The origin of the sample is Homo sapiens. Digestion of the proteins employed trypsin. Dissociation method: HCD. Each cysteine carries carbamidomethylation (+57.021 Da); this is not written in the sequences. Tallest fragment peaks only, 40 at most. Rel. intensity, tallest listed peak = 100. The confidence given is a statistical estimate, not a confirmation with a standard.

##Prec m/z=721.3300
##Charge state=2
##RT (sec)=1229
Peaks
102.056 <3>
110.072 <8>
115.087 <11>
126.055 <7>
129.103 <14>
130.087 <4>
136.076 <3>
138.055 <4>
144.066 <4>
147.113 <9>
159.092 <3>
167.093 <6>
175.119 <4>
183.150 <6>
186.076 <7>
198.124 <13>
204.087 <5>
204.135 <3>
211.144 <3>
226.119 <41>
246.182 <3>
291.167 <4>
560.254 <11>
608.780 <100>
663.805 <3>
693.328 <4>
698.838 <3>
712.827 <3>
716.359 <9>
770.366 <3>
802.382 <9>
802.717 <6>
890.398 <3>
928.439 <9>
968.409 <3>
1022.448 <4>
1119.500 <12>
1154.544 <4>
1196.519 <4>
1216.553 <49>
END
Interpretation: PQPPAEEELCSGK - 0.90
Mods: only the fixed ones
Calculated mass: 1440.6555 Da
Error: -7.0 ppm
Matched intensity: 68%
Bond coverage: 7 of 12
Residues whose order the peaks leave open: P1-Q2, A5-E7, E8-C10
Ions assigned: 147.113: y1; 204.135: y2; 291.167: y3; 693.328: y6; 1022.448: y9; 1119.500: y10; 560.254: y10²⁺; 1216.553: y11; 608.780: y11²⁺; 226.119: b2; 129.103: y1-H2O; 130.087: y1-NH3; 663.805: y12-H2O²⁺; 198.124: a2; 712.827: precursor-NH3²⁺; 102.056: imm E